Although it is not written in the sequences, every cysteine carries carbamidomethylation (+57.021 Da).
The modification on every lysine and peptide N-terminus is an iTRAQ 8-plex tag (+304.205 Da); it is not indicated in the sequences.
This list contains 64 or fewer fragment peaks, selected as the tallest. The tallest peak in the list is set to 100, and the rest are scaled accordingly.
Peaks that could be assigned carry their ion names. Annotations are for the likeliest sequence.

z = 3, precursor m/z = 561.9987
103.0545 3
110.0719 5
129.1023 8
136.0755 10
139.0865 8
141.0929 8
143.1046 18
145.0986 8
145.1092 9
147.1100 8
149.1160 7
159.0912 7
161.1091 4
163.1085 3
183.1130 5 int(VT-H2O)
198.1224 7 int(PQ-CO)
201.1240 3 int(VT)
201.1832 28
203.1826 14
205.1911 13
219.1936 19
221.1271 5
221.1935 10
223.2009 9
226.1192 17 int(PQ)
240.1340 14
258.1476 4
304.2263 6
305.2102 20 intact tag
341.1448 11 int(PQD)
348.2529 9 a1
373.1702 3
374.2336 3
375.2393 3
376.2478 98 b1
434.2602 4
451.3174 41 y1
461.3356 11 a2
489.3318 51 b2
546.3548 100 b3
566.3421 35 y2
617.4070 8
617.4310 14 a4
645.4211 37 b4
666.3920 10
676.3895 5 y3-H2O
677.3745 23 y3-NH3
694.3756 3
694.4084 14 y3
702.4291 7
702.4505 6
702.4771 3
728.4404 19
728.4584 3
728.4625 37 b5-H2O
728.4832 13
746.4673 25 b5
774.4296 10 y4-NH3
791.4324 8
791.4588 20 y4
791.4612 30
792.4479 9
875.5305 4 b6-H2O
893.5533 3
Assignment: AIGVTFPQDK (high, 99%)
Modified residues: only the fixed ones; Monoisotopic mass: 1682.9817 Da; Precursor mass error: -4.4 ppm; Intensity explained: 62%; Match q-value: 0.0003; Protein match: Trans-1,2-dihydrobenzene-1,2-diol dehydrogenase (BAX, A0ABI7Y8B6); Residues: 325-334; Order taken from the database: none

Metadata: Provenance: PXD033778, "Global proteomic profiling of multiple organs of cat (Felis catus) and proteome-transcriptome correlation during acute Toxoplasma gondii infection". Sample organism: Felis catus. The proteins underwent trypsin digestion. Mass spectrometer used: TripleTOF 5600.